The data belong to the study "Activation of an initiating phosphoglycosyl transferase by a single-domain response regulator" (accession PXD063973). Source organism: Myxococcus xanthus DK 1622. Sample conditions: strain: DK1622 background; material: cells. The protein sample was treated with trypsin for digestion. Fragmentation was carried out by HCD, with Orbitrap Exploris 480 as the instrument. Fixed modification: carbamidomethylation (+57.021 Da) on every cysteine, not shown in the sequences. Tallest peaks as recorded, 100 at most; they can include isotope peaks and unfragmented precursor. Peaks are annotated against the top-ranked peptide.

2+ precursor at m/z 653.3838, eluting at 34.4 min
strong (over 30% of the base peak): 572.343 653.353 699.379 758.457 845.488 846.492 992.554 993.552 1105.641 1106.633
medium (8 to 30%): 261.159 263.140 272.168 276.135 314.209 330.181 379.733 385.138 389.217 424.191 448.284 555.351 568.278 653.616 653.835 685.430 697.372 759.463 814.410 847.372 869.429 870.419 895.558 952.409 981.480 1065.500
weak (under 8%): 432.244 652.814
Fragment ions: 272.168 -> y2 +PR, 758.457 -> y6, 379.733 -> y6++, 845.488 -> y7 +S, 992.554 -> y8 +F, 1105.641 -> y9 +I, 314.209 -> b3 +TVI, 261.159 -> internal-IF, 759.463 -> y6 13C, 846.492 -> y7 13C, 993.552 -> y8 13C
Sequences that fit: {"TVIFSPYLLPR": 0.99}
Modifications: none
Theoretical neutral mass: 1304.7493 Da
Mass error: +2.9 ppm
Intensity explained: 53%
Cleavages seen: 5 of 10
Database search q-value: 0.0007
Taxon: Myxococcus xanthus
Precursor neutral mass: 1304.753 Da
Residues the ladder does not order: T1-V2, P6-L9, P10-R11
Probably mixed in: KYEFPGDDIPIIPGSALK/3 at m/z 654.02, with 568.278 -> b4, 572.343 -> y6, 895.558 -> y9, 952.409 -> b8